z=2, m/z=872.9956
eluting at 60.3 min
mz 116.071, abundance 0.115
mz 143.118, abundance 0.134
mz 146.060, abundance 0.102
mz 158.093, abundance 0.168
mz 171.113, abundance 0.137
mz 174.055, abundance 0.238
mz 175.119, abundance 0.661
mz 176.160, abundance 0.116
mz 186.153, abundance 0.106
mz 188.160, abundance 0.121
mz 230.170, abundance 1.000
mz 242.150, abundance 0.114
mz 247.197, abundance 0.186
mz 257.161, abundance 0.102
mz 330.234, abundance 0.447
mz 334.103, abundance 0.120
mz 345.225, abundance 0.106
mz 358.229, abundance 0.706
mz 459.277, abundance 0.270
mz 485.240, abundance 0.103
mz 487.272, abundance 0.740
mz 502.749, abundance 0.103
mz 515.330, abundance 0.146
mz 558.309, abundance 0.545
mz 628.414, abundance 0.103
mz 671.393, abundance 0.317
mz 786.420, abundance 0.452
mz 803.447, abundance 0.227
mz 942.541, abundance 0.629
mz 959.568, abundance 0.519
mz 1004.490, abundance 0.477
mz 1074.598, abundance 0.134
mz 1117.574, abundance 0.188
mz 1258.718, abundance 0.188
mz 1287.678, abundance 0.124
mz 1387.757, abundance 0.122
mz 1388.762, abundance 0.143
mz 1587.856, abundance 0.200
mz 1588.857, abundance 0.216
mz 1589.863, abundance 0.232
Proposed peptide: (+229.16)-QEAIDW(+31.99)LLGLAVR, probability 90%
Chemical formula: C76[13C]4H130N19[15N]O23
Theoretical neutral mass: 1743.9722 Da
Share of listed intensity explained: 81%
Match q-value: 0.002
Taxon: Mus musculus
Precursor neutral mass: 1743.977 Da
Order not shown by the fragments: A11-V12
What each peak is:
mz 116.071, abundance 0.115, ion unassigned
mz 143.118, abundance 0.134, ion internal LG-CO
mz 146.060, abundance 0.102, ion unassigned
mz 158.093, abundance 0.168, ion y1-NH3
mz 171.113, abundance 0.137, ion internal LG
mz 174.055, abundance 0.238, ion unassigned
mz 175.119, abundance 0.661, ion y1
mz 176.160, abundance 0.116, ion unassigned
mz 186.153, abundance 0.106, ion unassigned
mz 188.160, abundance 0.121, ion unassigned
mz 230.170, abundance 1.000, ion intact tag
mz 242.150, abundance 0.114, ion internal GLA
mz 247.197, abundance 0.186, ion unassigned
mz 257.161, abundance 0.102, ion y2-NH3
mz 330.234, abundance 0.447, ion a1
mz 334.103, abundance 0.120, ion internal DW(+31.99)
mz 345.225, abundance 0.106, ion y3
mz 358.229, abundance 0.706, ion b1
mz 459.277, abundance 0.270, ion a2
mz 485.240, abundance 0.103, ion unassigned
mz 487.272, abundance 0.740, ion b2
mz 502.749, abundance 0.103, ion unassigned
mz 515.330, abundance 0.146, ion y5
mz 558.309, abundance 0.545, ion b3
mz 628.414, abundance 0.103, ion y6
mz 671.393, abundance 0.317, ion b4
mz 786.420, abundance 0.452, ion b5
mz 803.447, abundance 0.227, ion unassigned
mz 942.541, abundance 0.629, ion y8-NH3
mz 959.568, abundance 0.519, ion y8
mz 1004.490, abundance 0.477, ion b6
mz 1074.598, abundance 0.134, ion y9
mz 1117.574, abundance 0.188, ion b7
mz 1258.718, abundance 0.188, ion y11
mz 1287.678, abundance 0.124, ion b9
mz 1387.757, abundance 0.122, ion y12
mz 1388.762, abundance 0.143, ion y12 iso1
mz 1587.856, abundance 0.200, ion unassigned
mz 1588.857, abundance 0.216, ion unassigned
mz 1589.863, abundance 0.232, ion unassigned

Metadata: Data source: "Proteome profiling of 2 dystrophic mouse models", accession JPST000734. Derived from Mus musculus. Proteolysis was carried out with trypsin. The measurements used Q Exactive as the mass spectrometer and HCD for fragmentation.